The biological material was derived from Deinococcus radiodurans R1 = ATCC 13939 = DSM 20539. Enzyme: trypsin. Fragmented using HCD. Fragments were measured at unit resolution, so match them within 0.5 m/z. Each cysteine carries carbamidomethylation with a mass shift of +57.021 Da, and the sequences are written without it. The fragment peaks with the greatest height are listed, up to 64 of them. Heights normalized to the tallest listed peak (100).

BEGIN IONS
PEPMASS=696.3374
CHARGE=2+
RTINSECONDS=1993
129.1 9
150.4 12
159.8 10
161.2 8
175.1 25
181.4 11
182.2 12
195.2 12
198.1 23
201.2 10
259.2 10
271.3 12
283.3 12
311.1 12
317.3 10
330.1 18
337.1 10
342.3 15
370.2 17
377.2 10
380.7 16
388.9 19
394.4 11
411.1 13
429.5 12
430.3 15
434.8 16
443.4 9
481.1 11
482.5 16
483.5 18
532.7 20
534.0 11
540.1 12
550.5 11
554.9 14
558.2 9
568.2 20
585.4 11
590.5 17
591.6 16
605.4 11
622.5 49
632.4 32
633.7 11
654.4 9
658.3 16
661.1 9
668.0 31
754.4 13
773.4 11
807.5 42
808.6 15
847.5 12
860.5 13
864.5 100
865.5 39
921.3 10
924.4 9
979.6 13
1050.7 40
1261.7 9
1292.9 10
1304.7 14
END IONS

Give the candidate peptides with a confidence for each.
VGNAWGGQSSATTR, secure, 99%

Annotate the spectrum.
a2 = 129.1 | y1 = 175.1 | y2-NH3 = 259.2 | b3 = 271.3 | b4 = 342.3 | y3 = 377.2 | y4-H2O = 430.3 | b6 = 585.4 | y6-NH3 = 605.4 | y6 = 622.5 | y8 = 807.5 | y8 13C = 808.6 | y9-NH3 = 847.5 | y9 = 864.5 | y9 13C = 865.5 | y10 = 1050.7

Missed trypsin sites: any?
No missed sites.

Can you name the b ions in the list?
b3, b4 and b6.